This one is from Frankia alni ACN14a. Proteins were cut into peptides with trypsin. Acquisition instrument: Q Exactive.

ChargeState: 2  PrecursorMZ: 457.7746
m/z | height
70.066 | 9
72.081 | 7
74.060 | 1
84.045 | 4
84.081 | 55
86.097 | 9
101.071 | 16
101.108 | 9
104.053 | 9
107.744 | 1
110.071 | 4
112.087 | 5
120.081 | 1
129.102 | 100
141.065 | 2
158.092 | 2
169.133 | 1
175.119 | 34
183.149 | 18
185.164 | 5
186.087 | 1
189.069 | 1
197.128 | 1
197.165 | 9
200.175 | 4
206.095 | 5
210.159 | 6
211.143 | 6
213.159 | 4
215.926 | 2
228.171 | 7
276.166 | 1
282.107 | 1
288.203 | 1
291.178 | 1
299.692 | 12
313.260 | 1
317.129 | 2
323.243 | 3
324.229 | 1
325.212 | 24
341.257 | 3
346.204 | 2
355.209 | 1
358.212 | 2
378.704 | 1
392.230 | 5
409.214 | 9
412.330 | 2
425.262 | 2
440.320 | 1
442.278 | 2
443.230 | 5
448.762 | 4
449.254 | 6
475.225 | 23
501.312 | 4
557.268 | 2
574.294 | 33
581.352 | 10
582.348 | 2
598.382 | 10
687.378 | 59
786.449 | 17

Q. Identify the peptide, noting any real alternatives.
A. KVIVGQDR
Confidence in the match: confident
Not ruled out: none

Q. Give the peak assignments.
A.
| m/z | ion |
|---|---|
| 687.378 | y6 |
| 84.081 | K-NH3 immonium |
| 175.119 | y1 |
| 574.294 | y5 |
| 475.225 | y4 |
| 786.449 | y7 |
| 101.071 | Q immonium |
| 101.108 | a1 |
| 86.097 | L/I immonium |
| 72.081 | V immonium |
| 228.171 | b2 |
| 211.143 | b2-NH3 |
| 210.159 | b2-H2O |
| 112.087 | R-NH3 immonium |
| 200.175 | a2 |
| 84.045 | Q-NH3 immonium |
| 323.243 | b3-H2O |
| 341.257 | b3 |
| 158.092 | y1-NH3 |
| 557.268 | y5-NH3 |
| 412.330 | a4 |
| 440.320 | b4 |
| 324.229 | b3-NH3 |
| 313.260 | a3 |

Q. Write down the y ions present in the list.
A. y1, y4, y5, y6 and y7.